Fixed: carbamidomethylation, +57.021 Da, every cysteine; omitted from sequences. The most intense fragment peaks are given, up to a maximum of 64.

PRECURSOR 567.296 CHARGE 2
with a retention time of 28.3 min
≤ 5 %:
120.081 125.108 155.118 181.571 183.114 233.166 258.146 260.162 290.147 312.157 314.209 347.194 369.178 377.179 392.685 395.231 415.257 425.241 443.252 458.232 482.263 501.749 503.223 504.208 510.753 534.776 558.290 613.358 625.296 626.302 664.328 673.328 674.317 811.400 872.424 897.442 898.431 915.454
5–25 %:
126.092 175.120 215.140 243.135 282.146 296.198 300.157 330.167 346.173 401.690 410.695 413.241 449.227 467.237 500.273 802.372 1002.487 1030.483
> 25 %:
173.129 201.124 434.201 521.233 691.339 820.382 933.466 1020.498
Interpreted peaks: [(175.120, "y1"), (290.147, "y2"), (377.179, "y3"), (434.201, "y4"), (521.233, "y5"), (691.339, "y6"), (346.173, "y6(2+)"), (820.382, "y7"), (410.695, "y7(2+)"), (933.466, "y8"), (467.237, "y8(2+)"), (1020.498, "y9"), (510.753, "y9(2+)"), (201.124, "b2"), (314.209, "b3"), (443.252, "b4"), (613.358, "b5"), (503.223, "y5-18"), (504.208, "y5-17"), (673.328, "y6-18"), (674.317, "y6-17"), (802.372, "y7-18"), (401.690, "y7-18(2+)"), (915.454, "y8-18"), (458.232, "y8-18(2+)"), (1002.487, "y9-18"), (501.749, "y9-18(2+)"), (183.114, "b2-18"), (296.198, "b3-18"), (425.241, "b4-18"), (173.129, "a2"), (415.257, "a4"), (558.290, "parent-18(2+)"), (215.140, "internal-LE-28"), (243.135, "internal-LE"), (258.146, "internal-K[+42.0106]S"), (282.146, "internal-EK[+42.0106]-18"), (300.157, "internal-EK[+42.0106]"), (312.157, "internal-SLE-18"), (330.167, "internal-SLE"), (395.231, "internal-LEK[+42.0106]-18"), (413.241, "internal-LEK[+42.0106]"), (500.273, "internal-SLEK[+42.0106]"), (126.092, "Imm-K(ac)-17")]
Peptide matches:
1) LSLEK[+42.0106]SGSDR	almost certain
PTMs: acetylation on K5
Chemical formula: C46H80N14O19
Matched intensity: 93%
Bonds covered: 9 of 9
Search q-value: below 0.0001
Taxon: Saccharomyces cerevisiae
Residues whose order the peaks leave open: none

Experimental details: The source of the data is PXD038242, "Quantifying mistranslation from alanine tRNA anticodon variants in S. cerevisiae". The sample comes from Saccharomyces cerevisiae. Conditions of this sample: material: cells; medium: medium lacking leucine and uracil. The digesting enzyme was trypsin. The spectra come from Orbitrap Eclipse, and fragmentation was by HCD.